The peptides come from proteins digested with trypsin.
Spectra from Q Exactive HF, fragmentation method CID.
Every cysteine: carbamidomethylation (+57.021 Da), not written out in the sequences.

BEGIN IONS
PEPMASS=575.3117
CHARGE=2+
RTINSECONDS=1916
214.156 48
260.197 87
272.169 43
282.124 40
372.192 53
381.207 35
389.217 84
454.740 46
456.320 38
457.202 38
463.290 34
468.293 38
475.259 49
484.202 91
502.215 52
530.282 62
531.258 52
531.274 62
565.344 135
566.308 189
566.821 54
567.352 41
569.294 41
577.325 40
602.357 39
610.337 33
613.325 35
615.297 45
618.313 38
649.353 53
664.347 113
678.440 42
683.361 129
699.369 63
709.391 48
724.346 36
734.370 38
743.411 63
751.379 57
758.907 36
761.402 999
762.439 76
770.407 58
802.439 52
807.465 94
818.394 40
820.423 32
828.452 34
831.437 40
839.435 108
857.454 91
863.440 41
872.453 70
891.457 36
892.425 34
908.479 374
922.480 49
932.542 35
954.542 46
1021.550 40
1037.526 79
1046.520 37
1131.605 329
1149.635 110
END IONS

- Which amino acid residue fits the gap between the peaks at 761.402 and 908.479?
  The observed gap, 147.077, agrees with the residue mass of phenylalanine (F), 147.068.

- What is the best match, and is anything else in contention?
  1. QLFPSDTTLK | 99%

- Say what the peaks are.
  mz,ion
260.197,y2
577.325,y5
664.347,y6
761.402,y7
381.207,y7^2
908.479,y8
454.740,y8^2
1021.550,y9
389.217,b3
891.457,y8-NH3
372.192,b3-NH3
214.156,a2
566.308,prec-H2O^2
502.215,int PSDTT
615.297,int PSDTTL

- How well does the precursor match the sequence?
  By calculation the m/z is 575.3111, which means an error of +1.0 ppm.

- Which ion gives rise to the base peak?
  m/z 761.402 represents y7, namely the last 7 residues (PSDTTLK), charge 1+.

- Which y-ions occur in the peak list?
  y2, y5, y6, y7, y8 and y9.

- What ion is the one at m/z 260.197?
  mz=260.197; ion=y2; description=the last 2 residues (LK), charge 1+